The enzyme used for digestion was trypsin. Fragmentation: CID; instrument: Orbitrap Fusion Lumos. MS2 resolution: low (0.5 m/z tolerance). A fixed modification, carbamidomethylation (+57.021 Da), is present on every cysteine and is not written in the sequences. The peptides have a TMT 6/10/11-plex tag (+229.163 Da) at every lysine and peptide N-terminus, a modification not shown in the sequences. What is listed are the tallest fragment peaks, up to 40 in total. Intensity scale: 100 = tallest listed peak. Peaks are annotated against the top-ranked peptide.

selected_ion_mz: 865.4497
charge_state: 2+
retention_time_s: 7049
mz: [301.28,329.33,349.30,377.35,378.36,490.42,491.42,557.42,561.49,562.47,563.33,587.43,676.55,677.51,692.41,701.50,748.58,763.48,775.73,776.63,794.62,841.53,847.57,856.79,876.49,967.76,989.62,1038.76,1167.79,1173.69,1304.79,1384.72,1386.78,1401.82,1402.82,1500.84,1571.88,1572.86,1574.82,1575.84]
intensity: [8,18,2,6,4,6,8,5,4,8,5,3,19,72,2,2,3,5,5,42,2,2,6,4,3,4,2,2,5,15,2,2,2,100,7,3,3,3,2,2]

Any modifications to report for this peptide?
No, nothing to report.

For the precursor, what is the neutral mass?
That works out to 1728.885 Da: (m/z − 1.00728) × 2.

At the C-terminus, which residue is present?
Arginine (R).

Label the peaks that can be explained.
563.33 = y4, 692.41 = y5, 763.48 = y6, 876.49 = y7, 989.62 = y8, 1173.69 = y10, 587.43 = y10++, 1304.79 = y11, 1401.82 = y12, 701.50 = y12++, 329.33 = b1, 557.42 = b3, 967.76 = b7, 1038.76 = b8, 1167.79 = b9, 1384.72 = y12-NH3, 301.28 = a1, 856.79 = precursor-H2O++, 1402.82 = y12 iso1

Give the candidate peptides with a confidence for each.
{"VPMPSLIAENNCR": 0.99}

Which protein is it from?
Biorientation of chromosomes in cell division protein 1-like 1 (BOD1L1, Q8NFC6), residues 2373 to 2385.

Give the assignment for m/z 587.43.
That peak, m/z 587.43, is y10++: the last 10 residues (PSLIAENNCR), charge 2+.

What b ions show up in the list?
b1, b3, b7, b8 and b9.